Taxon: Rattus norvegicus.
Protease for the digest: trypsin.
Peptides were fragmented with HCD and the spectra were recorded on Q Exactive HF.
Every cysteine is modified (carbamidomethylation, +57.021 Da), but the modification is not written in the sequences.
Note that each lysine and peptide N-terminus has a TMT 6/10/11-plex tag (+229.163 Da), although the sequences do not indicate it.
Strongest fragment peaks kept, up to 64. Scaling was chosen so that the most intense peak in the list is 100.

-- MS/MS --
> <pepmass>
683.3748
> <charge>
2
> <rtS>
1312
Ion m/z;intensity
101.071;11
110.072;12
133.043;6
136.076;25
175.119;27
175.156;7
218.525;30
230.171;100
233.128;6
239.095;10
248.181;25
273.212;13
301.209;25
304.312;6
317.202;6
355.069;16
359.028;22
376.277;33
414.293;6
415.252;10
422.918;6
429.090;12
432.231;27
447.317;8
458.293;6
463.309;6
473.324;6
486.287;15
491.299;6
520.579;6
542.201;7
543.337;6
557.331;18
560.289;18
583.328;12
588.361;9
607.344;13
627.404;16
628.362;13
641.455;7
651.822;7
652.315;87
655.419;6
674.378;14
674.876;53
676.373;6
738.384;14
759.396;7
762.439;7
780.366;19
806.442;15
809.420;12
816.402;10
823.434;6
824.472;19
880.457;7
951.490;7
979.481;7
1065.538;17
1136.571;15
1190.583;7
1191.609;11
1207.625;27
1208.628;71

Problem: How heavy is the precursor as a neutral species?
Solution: By the relation M = (m/z − 1.00728) × 2, M is 1364.735 Da.

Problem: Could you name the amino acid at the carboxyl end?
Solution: Lysine, i.e. K.

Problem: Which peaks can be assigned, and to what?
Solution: 376.277 = y1 +K, 447.317 = y2 +A, 607.344 = y3 +C, 738.384 = y4 +M, 809.420 = y5 +A, 880.457 = y6 +A, 951.490 = y7 +A, 1065.538 = y8 +N, 301.209 = b1 +A, 415.252 = b2 +N, 486.287 = b3 +A, 557.331 = b4 +A, 628.362 = b5 +A, 759.396 = b6 +M, 273.212 = a1, 458.293 = a3, 133.043 = immonium C(cam), 230.171 = tag ion

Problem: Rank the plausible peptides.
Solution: ANAAAMCAK (0.99)

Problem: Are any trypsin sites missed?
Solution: Zero.

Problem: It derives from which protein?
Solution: Protein SON (Son, F1MAQ7), residues 2084 to 2092.

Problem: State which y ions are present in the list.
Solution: y1, y2, y3, y4, y5, y6, y7 and y8.